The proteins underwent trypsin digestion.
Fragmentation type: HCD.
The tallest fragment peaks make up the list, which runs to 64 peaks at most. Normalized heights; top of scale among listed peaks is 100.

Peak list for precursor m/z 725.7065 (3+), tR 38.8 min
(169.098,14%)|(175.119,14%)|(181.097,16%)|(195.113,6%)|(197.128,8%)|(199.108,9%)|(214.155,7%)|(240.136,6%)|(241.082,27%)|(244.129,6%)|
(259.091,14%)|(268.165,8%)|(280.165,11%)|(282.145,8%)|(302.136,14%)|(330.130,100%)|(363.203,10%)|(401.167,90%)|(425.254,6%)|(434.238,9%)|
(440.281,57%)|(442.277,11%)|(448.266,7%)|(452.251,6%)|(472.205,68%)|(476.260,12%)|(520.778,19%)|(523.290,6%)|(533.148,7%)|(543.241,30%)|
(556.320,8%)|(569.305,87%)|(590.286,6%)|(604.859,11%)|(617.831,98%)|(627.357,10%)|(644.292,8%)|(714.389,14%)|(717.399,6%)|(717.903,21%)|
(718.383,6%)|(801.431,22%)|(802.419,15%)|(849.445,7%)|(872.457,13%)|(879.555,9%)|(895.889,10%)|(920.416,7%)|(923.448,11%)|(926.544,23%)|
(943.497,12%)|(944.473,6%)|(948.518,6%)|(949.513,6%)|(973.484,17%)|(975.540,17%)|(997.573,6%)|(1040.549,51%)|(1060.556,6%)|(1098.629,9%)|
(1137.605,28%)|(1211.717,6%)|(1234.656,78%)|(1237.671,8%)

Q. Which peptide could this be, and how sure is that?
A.
1) (+42.01)-TDAAAATPTVPPPAASSANPAVR (prob. 99%)

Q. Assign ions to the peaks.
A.
| m/z | ion |
|---|---|
| 330.13 | b3 |
| 617.83 | y13^2+ |
| 401.17 | b4 |
| 569.31 | y12^2+ |
| 1234.66 | y13 |
| 472.21 | b5 |
| 1040.55 | y11 |
| 543.24 | b6 |
| 1137.61 | y12 |
| 241.08 | b2-H2O |
| 520.78 | y11^2+ |
| 181.10 | internal-TP-H2O |
| 259.09 | b2 |
| 175.12 | y1 |
| 714.39 | y7 |
| 302.14 | a3 |
| 169.10 | internal-PA |
| 872.46 | y9 |
| 943.50 | y10 |
| 442.28 | y4 |
| 923.45 | b10-H2O |
| 627.36 | y6 |
| 363.20 | internal-PPPA |
| 434.24 | internal-PPPAA |
| 199.11 | internal-TP |
| 644.29 | b7 |
| 197.13 | internal-VP |
| 556.32 | y5 |
| 268.17 | internal-PAV |
| 240.14 | internal-PAA |
| 195.11 | internal-PP |
| 244.13 | internal-AAT |
| 425.25 | y4-NH3 |

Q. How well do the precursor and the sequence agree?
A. Calculated m/z 725.7062 implies an error of +0.4 ppm.

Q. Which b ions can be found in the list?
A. b2, b3, b4, b5, b6 and b7.

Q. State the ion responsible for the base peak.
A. The ion at m/z 330.130 is b3, corresponding to the first 3 residues (TDA), charge 1+.

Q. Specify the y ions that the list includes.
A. y1, y4, y5, y6, y7, y9, y10, y11, y12 and y13.